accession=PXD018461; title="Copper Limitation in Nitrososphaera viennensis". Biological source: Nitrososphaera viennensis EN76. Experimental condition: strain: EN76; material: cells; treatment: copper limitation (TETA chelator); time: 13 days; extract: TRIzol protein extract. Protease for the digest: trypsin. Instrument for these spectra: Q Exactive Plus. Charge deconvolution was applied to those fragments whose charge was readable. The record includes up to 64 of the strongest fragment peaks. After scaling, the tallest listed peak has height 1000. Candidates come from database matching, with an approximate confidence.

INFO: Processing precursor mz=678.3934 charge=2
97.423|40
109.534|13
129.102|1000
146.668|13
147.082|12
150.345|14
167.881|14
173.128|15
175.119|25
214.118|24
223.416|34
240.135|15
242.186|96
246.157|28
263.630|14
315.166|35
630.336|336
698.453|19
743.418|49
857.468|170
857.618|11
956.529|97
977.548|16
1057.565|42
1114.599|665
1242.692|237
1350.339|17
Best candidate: IKGTVNIPTWAR (confidence 99%)
PTMs: none | Formula: C62H102N18O16 | Calculated monoisotopic mass: 1354.7721 Da | Explained intensity: 58% | Source protein: Large ribosomal subunit protein uL30 (rpl30p, A0A060HK13) | Residues: 13-24 | Organism: Nitrososphaera viennensis | Order taken from the database: G3-T4, P8-W10
Peak identities:
ion	m/z
y1	175.119
y2	246.157
y5	630.336
y6	743.418
y7	857.468
y8	956.529
y10	1114.599
y11	1242.692
b2	242.186
int(VN)	214.118
int(TVN)	315.166